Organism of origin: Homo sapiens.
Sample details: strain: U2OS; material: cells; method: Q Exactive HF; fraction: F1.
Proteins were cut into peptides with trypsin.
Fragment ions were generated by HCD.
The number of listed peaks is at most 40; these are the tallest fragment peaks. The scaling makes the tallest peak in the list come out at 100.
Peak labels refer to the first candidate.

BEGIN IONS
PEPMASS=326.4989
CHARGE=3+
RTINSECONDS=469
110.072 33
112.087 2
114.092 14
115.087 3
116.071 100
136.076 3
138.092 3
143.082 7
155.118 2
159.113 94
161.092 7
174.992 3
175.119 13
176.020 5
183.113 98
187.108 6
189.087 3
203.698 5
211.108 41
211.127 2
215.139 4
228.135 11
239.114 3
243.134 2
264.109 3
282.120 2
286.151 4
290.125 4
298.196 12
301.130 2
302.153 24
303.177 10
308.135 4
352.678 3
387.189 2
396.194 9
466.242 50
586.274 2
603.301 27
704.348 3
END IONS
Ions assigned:
mz,ion
175.119,y1
303.177,y2
466.242,y3
603.301,y4
302.153,y4++
704.348,y5
352.678,y5++
396.194,y6++
187.108,b2
286.151,y2-NH3
586.274,y4-NH3
387.189,y6-H2O++
159.113,a2
161.092,internal ST-CO
189.087,internal ST
239.114,internal TH
301.130,internal HY
110.072,Imm-H
112.087,Imm-R-NH3
136.076,Imm-Y
Likeliest peptide: SVSTHYQR, 0.99
PTMs: none
Molecular formula: C41H64N14O14
Mass error: +2.3 ppm
Matched intensity: 48%
Organism: Homo sapiens